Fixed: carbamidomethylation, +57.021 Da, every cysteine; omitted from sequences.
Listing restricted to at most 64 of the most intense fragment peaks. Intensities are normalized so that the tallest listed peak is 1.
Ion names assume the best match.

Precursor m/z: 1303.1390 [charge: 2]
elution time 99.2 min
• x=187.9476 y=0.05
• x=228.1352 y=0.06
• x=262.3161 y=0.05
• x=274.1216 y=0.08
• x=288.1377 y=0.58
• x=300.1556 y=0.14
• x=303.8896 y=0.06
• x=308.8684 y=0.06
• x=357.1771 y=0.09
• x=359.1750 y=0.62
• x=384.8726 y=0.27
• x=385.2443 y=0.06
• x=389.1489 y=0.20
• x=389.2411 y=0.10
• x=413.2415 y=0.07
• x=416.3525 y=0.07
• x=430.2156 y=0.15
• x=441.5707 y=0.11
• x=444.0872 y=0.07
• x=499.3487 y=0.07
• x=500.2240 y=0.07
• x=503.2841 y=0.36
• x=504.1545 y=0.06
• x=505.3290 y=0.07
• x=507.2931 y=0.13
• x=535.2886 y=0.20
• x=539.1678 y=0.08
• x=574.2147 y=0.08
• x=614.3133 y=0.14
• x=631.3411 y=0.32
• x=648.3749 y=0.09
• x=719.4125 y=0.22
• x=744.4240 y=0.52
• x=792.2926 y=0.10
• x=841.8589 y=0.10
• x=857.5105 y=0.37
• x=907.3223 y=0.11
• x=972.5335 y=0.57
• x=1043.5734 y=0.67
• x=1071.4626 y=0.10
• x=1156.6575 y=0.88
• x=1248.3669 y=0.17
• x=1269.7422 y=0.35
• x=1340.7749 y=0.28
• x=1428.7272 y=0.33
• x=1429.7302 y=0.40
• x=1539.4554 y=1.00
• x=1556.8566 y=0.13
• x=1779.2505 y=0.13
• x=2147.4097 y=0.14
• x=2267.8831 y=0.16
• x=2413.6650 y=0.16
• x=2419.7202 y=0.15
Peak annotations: 389.2411 -> y3 +LEK | 503.2841 -> y4 +N | 631.3411 -> y5 +Q | 744.4240 -> y6 +I | 857.5105 -> y7 +I | 972.5335 -> y8 +D | 1043.5734 -> y9 +A | 1156.6575 -> y10 +L | 1269.7422 -> y11 +I | 1340.7749 -> y12 +A | 1556.8566 -> y14 +TD | 288.1377 -> b2 +(+43.01)-IM | 359.1750 -> b3 +A | 430.2156 -> b4 +A | 614.3133 -> y5-NH3 | 228.1352 -> int. NL | 274.1216 -> int. MAA | 300.1556 -> int. DAI | 357.1771 -> int. NLE | 389.1489 -> int. MAAD | 413.2415 -> int. DAIL
Interpretation: (+43.01)-IMAADSNDSTTDAILADIIQNLEK
Confidence: 85%
Alternative assignments: none
Precursor error: +1.8 ppm; Share of listed intensity explained: 57%; Bonds covered: 14 of 23; Source protein: Antigen TyF1 (FUT82_14230, A0A0B7GSH7); Neutral mass: 2604.263 Da

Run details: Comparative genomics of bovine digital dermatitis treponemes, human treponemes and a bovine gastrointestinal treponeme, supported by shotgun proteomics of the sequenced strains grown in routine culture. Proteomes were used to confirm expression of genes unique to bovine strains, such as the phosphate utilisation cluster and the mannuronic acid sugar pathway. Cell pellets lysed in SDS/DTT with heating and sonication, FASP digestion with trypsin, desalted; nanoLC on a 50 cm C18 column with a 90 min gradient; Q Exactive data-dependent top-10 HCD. Sample details: organism: Treponema phagedenis; material: cell pellet. The proteins had been digested by trypsin. Instrument = Q Exactive.